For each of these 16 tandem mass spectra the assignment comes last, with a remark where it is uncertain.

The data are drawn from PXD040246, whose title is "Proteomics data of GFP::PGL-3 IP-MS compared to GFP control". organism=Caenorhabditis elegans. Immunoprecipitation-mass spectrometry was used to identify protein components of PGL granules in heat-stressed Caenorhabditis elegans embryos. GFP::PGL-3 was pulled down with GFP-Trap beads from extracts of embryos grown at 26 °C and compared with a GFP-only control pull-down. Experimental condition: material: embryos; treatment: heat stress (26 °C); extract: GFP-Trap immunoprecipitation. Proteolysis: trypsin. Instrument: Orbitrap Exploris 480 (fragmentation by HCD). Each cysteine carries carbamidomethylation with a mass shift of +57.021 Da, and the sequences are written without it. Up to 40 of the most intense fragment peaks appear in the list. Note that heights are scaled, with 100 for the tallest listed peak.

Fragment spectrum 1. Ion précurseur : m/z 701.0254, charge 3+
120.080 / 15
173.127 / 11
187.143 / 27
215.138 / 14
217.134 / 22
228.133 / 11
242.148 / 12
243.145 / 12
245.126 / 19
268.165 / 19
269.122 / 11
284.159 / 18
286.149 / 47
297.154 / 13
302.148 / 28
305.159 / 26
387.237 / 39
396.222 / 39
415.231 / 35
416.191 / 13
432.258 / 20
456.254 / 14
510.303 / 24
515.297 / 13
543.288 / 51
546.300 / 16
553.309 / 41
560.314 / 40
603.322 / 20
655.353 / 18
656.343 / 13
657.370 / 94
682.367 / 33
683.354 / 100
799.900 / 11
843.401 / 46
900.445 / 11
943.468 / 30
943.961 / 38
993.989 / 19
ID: ITSISATDCLLDRPCHLK isolated at M+1
Estimated probability: 90%
Alternatives: none in contention
Peak assignments:
ion	m/z
a2	187.143
b2	215.138
b3-H2O	284.159
y10++	656.343
y13++	799.900
y14++	843.401
y16++	943.468
y16++ M+1	943.961
y17++	993.989

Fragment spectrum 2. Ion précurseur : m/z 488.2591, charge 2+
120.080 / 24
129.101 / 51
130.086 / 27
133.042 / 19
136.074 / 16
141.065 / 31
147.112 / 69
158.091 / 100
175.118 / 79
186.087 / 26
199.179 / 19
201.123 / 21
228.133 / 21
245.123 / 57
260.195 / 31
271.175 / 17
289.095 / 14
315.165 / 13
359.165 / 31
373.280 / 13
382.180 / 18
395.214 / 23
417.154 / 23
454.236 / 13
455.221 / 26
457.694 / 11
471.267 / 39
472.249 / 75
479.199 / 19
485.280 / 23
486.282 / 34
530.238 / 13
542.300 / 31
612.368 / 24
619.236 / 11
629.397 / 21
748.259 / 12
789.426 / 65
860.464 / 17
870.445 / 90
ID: NACQQLLK isolated at M+1
Estimated probability: 99%
Alternatives: none in contention
Peak assignments:
ion	m/z
y1-H2O	129.101
y1-NH3	130.086
C(cam) immonium	133.042
y1	147.112
a2	158.091
b2	186.087
y2	260.195
y3	373.280
y6++	395.214
int(CQQ)	417.154
int(CQQL)	530.238
y5-NH3	612.368
y5	629.397
y6	789.426
y7	860.464

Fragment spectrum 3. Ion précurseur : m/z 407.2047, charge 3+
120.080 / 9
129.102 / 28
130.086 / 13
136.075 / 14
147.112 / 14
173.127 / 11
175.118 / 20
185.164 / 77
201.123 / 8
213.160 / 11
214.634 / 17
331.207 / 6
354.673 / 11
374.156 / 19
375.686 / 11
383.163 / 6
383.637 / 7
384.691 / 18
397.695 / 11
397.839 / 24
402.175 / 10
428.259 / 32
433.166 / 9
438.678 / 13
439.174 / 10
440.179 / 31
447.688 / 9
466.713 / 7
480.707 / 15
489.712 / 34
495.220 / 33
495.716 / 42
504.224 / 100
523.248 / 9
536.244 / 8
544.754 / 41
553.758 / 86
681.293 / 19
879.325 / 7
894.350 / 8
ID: LVLEENHSIK with a calcium ion in place of two protons (+37.947 Da) (unlocalised)
Estimated probability: 90%
Alternatives: none in contention
Peak assignments:
ion	m/z
y1-H2O	129.102
y1-NH3	130.086
y1	147.112
int(SI-CO)	173.127
a2	185.164
int(SI)	201.123
b2	213.160
y6-H2O++	374.156
y6++	383.163
y7-H2O++	438.678
y7-NH3++	439.174
y7++	447.688
b8++	480.707
y8-H2O++	495.220
y8-NH3++	495.716
y8++	504.224
y9-H2O++	544.754
y9++	553.758
y7	894.350

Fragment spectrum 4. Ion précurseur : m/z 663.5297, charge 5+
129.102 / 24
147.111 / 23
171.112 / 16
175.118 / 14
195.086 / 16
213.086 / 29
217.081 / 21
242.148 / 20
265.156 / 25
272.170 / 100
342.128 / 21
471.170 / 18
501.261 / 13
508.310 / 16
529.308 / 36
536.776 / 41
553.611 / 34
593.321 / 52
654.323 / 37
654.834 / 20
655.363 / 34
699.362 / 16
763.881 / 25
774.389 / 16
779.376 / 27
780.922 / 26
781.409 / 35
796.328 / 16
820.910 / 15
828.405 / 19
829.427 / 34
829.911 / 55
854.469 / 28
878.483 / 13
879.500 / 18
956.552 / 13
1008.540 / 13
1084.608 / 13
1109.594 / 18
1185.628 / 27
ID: GHGKLEHEIALPDEEPT[+79.9663]APRTTPDIPASVR
Estimated probability: 40%
Alternatives: GHGKLEHEIALPDEEPTAPRTT[+79.9663]PDIPASVR [35%]; GHGKLEHEIALPDEEPTAPRT[+79.9663]TPDIPASVR [10%]; anything else [15%]
Localization is not certain.
Peak assignments under the best match:
ion	m/z
y1	175.118
b2	195.086
int(PD)	213.086
y5++	265.156
int(PDE)	342.128
int(PDEE)	471.170
b9++	501.261
y5	529.308
b10++	536.776
y15+++	553.611
b11++	593.321
y12++	655.363
b13++	699.362
b14++	763.881
y15-H3PO4++	780.922
y15-H2O++	820.910
b15++	828.405
y15++	829.911
y8	854.469
b11	1185.628

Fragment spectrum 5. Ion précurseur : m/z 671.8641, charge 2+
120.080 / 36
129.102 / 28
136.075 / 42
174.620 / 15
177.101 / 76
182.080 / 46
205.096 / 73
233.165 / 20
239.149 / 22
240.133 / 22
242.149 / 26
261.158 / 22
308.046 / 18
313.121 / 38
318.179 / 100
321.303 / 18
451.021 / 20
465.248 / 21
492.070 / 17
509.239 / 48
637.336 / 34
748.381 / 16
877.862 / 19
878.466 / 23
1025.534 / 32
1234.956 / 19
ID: GFLFIQKPVMY
Estimated probability: 99%
Alternatives: none in contention
Precursor error: -1.4 ppm | Termini: one end was not made by the enzyme
Peak assignments:
ion	m/z
F immonium	120.080
Y immonium	136.075
a2	177.101
y1	182.080
b2	205.096
int(FL-CO)	233.165
int(IQ)	242.149
int(FL)	261.158
y2	313.121
b3	318.179
b4	465.248
y4	509.239
y5	637.336
y7	878.466
y8	1025.534

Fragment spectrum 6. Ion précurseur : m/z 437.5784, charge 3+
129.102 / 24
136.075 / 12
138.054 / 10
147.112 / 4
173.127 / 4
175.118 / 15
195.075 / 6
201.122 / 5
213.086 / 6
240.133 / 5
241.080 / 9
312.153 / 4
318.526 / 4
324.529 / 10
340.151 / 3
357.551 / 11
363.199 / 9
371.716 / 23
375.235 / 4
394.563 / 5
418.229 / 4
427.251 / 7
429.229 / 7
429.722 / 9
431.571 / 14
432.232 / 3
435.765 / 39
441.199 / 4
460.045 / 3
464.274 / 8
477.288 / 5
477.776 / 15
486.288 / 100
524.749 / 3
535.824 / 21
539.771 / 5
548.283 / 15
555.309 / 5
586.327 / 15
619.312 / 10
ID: [-18.0106]-EEVTKRPNTVR
Estimated probability: 75%
Alternatives: anything else [25%]
Peak assignments:
ion	m/z
int(VT-CO)	173.127
y1	175.118
int(VT)	201.122
a2	213.086
b2	241.080
a3	312.153
y8+++	324.529
b3	340.151
y9+++	357.551
b6++	363.199
y6++	371.716
y3	375.235
y7-NH3++	427.251
precursor-H2O+++	431.571
y7++	435.765
b4	441.199
y8-H2O++	477.288
y8-NH3++	477.776
y8++	486.288
y9++	535.824
y5	586.327

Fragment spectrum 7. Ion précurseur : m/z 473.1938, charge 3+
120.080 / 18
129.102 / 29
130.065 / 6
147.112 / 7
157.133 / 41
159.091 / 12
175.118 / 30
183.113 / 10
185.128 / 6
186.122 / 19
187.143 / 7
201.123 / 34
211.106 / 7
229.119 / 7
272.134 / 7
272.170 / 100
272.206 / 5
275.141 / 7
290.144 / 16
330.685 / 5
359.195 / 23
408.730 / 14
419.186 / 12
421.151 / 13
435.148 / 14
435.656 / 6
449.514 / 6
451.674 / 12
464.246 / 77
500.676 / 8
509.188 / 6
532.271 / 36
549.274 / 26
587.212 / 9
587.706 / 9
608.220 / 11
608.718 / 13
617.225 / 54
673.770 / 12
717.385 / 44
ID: ALSEDWEPYNR and a calcium ion in place of two protons (+37.947 Da), position not fixed by the fragments
Estimated probability: 90%
Alternatives: none in contention
Peak assignments:
ion	m/z
a2	157.133
W immonium	159.091
y1	175.118
b2	185.128
y2-NH3	272.134
y4++	275.141
y10+++	449.514
y6++	451.674
y7-NH3++	500.676
y7++	509.188
y4	549.274
y9-H2O++	608.220
y9-H2O++ M+1	608.718
y9++	617.225
y10++	673.770

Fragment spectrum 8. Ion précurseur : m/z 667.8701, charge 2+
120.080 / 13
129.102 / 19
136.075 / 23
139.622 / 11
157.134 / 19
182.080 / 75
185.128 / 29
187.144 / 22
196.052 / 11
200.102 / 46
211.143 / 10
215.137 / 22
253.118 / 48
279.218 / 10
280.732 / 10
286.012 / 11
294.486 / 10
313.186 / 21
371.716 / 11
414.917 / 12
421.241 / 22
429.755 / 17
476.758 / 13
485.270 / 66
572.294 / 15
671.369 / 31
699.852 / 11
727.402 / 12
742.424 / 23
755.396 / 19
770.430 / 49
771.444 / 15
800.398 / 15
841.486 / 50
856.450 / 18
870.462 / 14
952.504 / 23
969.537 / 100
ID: ITNKDVVAQLAY
Estimated probability: 99%
Alternatives: none in contention
Precursor error: +1.1 ppm | Termini: one end was not made by the enzyme
Peak assignments:
ion	m/z
Y immonium	136.075
int(LA-CO)	157.134
y1	182.080
int(LA)	185.128
a2	187.144
int(AQ)	200.102
b2	215.137
y2	253.118
int(AQL)	313.186
b8++	421.241
b9-NH3++	476.758
b9++	485.270
b5	572.294
b6	671.369
b7	770.430
b8	841.486
b9-NH3	952.504
b9	969.537

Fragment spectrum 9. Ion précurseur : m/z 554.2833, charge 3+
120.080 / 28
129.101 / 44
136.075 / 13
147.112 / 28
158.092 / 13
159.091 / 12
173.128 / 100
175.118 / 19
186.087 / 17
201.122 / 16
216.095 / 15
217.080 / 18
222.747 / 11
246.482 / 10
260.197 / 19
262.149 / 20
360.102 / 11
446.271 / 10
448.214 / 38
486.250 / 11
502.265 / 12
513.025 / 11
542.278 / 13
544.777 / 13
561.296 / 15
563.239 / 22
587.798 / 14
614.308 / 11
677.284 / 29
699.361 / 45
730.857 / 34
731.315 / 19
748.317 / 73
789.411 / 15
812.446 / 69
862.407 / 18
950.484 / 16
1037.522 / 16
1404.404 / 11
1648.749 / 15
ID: KVQDIDLVANDGESR isolated at M+2
Estimated probability: 99%
Alternatives: none in contention
Peak assignments:
ion	m/z
y1-NH3	158.092
y1	175.118
y4-NH3++	216.095
y2	262.149
y4	448.214
y5	563.239
y6	677.284
b6	699.361
y7	748.317
b7	812.446

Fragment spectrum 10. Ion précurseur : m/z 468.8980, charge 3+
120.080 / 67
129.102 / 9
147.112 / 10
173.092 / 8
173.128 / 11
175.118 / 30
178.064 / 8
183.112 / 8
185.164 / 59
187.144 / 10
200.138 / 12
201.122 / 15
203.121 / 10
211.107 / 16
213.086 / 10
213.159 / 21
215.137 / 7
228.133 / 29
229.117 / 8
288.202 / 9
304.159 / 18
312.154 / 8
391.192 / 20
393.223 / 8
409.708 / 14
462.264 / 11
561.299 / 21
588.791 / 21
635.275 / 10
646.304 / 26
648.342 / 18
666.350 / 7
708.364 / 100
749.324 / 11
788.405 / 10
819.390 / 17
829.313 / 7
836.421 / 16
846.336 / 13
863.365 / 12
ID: LVETVNNN[-17.0265]FSER
Estimated probability: 55%
Alternatives: LVETVNN[-17.0265]NFSER [15%]; LVETVN[-17.0265]NNFSER [5%]; anything else [25%]
Localization is not certain.
Peak assignments under the best match:
ion	m/z
F immonium	120.080
y1	175.118
a2	185.164
b2	213.159
y2	304.159
y3	391.192
y5	635.275
y11++	646.304
y6	749.324
y7-NH3	846.336
y7	863.365

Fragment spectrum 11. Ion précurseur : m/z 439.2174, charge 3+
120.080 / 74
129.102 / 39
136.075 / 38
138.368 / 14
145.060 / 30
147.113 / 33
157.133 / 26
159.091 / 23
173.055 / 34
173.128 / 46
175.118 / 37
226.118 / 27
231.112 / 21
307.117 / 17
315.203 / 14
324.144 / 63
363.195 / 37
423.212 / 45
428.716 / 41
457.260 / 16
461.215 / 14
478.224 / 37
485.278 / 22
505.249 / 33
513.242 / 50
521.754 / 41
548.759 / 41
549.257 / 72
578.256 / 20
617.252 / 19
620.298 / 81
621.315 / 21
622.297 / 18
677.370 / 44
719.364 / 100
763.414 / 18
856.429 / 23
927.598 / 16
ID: DGVWHVAADSTR isolated at M+2
Estimated probability: 90%
Alternatives: none in contention
Peak assignments:
ion	m/z
a2	145.060
W immonium	159.091
b2	173.055
y1	175.118
int(WH)	324.144
y3	363.195
int(VWH)	423.212
y8++	428.716
y4	478.224
y9-NH3++	513.242
y9++	521.754
y5	549.257
y6	620.298
y7	719.364
y8	856.429

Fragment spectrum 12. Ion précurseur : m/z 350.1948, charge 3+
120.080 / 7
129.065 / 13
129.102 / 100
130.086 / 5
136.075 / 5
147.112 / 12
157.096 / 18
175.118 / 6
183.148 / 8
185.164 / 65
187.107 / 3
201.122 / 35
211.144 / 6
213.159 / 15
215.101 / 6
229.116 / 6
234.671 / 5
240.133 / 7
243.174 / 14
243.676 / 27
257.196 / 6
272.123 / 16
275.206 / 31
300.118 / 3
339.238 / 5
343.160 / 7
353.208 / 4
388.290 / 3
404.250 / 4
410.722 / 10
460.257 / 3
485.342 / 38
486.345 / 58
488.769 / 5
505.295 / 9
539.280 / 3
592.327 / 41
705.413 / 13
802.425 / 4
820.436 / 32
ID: AGVDISTEKK isolated at M+1
Estimated probability: 99%
Alternatives: none in contention
Peak assignments:
ion	m/z
b2	129.065
y1-H2O	129.102
y1-NH3	130.086
y1	147.112
y2-H2O	257.196
int(GVD)	272.123
y2	275.206
b4	343.160
y6++	353.208
y3	404.250
y7++	410.722
y8++	460.257
y9++	488.769
y4	505.295
y5	592.327
y6	705.413
y7-H2O	802.425
y7	820.436

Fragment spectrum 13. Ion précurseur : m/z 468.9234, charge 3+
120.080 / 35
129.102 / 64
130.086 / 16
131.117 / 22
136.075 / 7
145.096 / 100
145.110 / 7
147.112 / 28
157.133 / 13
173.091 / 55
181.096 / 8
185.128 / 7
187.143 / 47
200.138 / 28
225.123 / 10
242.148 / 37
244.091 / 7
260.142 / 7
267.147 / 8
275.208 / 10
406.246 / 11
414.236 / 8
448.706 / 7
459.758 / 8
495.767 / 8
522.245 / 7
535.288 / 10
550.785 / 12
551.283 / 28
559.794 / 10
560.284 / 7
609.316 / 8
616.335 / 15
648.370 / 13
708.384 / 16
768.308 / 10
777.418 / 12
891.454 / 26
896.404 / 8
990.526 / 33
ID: TALQVNELEMKK isolated at M+1
Estimated probability: 99%
Alternatives: none in contention
Peak assignments:
ion	m/z
y1-H2O	129.102
y1-NH3	130.086
a2	145.096
y1	147.112
int(AL-CO)	157.133
b2	173.091
int(AL)	185.128
int(LQ)	242.148
int(NE)	244.091
int(MK)	260.142
y2	275.208
y3	406.246
b4	414.236
y8++	495.767
y4	535.288
y9-H2O++	550.785
y9-NH3++	551.283
y9++	559.794
y10++	616.335
y5	648.370
y6	777.418
y7	891.454
y8	990.526

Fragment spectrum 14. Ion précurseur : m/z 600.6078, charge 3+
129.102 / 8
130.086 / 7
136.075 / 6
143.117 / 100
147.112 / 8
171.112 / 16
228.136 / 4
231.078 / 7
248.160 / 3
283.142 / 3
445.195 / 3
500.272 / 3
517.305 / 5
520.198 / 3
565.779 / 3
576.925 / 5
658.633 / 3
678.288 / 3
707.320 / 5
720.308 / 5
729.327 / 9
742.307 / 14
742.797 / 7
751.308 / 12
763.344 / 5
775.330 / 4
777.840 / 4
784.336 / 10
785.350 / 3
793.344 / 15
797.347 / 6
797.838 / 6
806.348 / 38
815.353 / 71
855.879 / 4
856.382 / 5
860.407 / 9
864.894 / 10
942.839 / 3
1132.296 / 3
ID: AVGDTIEWEDGKNVTK, carrying a calcium ion in place of two protons (+37.947 Da) at an undetermined site
Estimated probability: 40%
Alternatives: anything else [60%]
Peak assignments:
ion	m/z
y1-H2O	129.102
y1-NH3	130.086
a2	143.117
y1	147.112
b2	171.112
b3	228.136
y2	248.160
y15+++	576.925
y12++	729.327
y13-H2O++	777.840
y14-H2O++	806.348
y14++	815.353
y15-H2O++	855.879
y15-NH3++	856.382
y15++	864.894

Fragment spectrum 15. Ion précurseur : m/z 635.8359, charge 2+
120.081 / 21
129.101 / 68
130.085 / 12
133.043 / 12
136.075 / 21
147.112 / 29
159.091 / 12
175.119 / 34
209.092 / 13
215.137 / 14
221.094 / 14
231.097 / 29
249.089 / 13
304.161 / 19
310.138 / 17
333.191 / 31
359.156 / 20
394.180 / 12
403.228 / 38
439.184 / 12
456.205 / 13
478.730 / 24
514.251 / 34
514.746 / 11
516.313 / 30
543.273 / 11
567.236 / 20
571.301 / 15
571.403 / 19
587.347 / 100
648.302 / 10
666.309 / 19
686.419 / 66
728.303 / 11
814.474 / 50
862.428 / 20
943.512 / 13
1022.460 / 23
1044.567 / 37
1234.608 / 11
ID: EPTEQVAIVER
Estimated probability: 99%
Alternatives: none in contention
Precursor error: +0.6 ppm | Termini: one end was not made by the enzyme
Peak assignments:
ion	m/z
y1	175.119
b2-H2O	209.092
int(TE)	231.097
y2	304.161
b3-H2O	310.138
int(TEQ)	359.156
y3	403.228
b4-H2O	439.184
int(PTEQ)	456.205
y4	516.313
b5-H2O	567.236
y5	587.347
b6-H2O	666.309
y6	686.419
y7	814.474
y8	943.512
y9	1044.567

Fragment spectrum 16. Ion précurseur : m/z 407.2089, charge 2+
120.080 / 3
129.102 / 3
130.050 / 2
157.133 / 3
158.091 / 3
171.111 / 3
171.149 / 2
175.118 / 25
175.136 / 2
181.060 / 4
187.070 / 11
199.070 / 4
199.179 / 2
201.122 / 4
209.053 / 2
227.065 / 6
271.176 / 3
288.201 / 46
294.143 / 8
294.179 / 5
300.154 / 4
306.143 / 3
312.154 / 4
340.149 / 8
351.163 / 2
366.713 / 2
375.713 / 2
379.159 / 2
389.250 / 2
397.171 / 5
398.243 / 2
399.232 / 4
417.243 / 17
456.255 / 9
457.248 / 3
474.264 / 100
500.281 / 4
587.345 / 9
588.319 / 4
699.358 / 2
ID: ED[-18.0106]LGEIR
Estimated probability: 55%
Alternatives: E[-18.0106]DLGEIR [35%]
Localization is not certain.
Peak assignments under the best match:
ion	m/z
y1-NH3	158.091
int(LG)	171.111
y1	175.118
int(GE)	187.070
a2	199.070
b2-H2O	209.053
b2	227.065
y2-NH3	271.176
y2	288.201
y5++	294.179
int(LGE)	300.154
a3	312.154
b3	340.149
b4-H2O	379.159
b4	397.171
y3-H2O	399.232
y3	417.243
y4-H2O	456.255
y4	474.264
y5	587.345